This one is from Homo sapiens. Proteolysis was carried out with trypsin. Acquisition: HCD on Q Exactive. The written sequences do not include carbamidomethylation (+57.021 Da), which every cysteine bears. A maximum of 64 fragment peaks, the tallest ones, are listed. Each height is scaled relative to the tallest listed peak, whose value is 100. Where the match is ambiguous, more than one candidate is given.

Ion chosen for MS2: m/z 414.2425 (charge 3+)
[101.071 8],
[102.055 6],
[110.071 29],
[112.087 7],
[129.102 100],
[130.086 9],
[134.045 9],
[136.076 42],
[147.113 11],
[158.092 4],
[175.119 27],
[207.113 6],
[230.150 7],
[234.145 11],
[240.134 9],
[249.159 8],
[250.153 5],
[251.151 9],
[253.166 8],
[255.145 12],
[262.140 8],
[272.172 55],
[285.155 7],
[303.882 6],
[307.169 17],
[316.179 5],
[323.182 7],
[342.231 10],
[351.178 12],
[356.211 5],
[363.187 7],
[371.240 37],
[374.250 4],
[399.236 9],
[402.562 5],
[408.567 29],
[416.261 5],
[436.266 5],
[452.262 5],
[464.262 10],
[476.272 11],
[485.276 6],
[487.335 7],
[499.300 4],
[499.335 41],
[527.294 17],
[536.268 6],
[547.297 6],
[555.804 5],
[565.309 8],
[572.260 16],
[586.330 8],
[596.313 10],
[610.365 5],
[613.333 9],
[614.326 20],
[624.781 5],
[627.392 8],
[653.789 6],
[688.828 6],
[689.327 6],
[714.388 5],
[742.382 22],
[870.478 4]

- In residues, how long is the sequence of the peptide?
  Number of residues: 10.

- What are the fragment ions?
  175.119 y1, 272.172 y2, 371.240 y3, 499.335 y4, 627.392 y5, 399.236 b3, 527.294 b4, 614.326 b5, 742.382 b6, 870.478 b7, 485.276 b8^2, 158.092 y1-17, 255.145 y2-17, 610.365 y5-17, 555.804 y9-17^2, 253.166 b2-17, 596.313 b5-18, 363.187 b6-17^2, 476.272 b8-18^2, 499.300 a4, 586.330 a5, 714.388 a6, 408.567 prec-17^3, 101.071 immonium Q, 102.055 immonium E, 112.087 immonium R-17

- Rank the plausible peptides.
  LREQSQKVPR
P(correct): 0.99
Could also be: none close

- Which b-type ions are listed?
  b3, b4, b5, b6, b7 and b8.

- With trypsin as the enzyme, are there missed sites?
  Uncut after R2 and K7; total 2.

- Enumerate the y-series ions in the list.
  y1, y2, y3, y4 and y5.